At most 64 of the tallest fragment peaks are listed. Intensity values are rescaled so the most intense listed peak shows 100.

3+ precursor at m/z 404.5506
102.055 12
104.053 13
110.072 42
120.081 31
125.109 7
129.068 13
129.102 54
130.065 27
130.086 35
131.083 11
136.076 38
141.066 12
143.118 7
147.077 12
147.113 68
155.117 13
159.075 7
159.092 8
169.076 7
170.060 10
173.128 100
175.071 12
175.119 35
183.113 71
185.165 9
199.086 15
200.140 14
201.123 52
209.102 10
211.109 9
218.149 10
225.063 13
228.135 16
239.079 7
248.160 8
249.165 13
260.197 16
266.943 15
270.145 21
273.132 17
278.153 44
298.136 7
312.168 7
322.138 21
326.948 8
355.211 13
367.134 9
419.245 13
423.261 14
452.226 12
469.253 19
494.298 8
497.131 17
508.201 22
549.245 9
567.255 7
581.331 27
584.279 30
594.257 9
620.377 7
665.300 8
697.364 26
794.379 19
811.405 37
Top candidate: LSSLNLDNHAK (0.99)
Mods: none | Chemical formula: C51H86N16O18 | Monoisotopic mass: 1210.6306 Da | Matched intensity: 54% | Bonds covered: 8 of 10 | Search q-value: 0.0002 | From protein: Mitochondrial ribosomal protein S35 (Mrps35, A0ABK0LF84) | Location: 174-184
What each peak is:
110.072 imm. H
129.102 y1-H2O
130.086 y1-NH3
147.077 internal SS-CO
147.113 y1
173.128 a2
175.071 internal SS
183.113 b2-H2O
200.140 y2-H2O
201.123 b2
209.102 internal HA
218.149 y2
228.135 internal LN
270.145 b3-H2O
355.211 y3
367.134 internal DNH
452.226 y4-NH3
469.253 y4
567.255 y5-NH3
584.279 y5
697.364 y6
794.379 y7-NH3
811.405 y7

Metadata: The analysed material came from Rattus norvegicus. Sample conditions: material: primary hippocampal neurons, immunoprecipitate; time: 10 days in vitro. Proteolytic enzyme: trypsin. The mass spectrometer used for acquisition was Q Exactive HF-X. These are deconvoluted peaks, so an ion of higher charge, the precursor included, can appear at its 1+ m/z.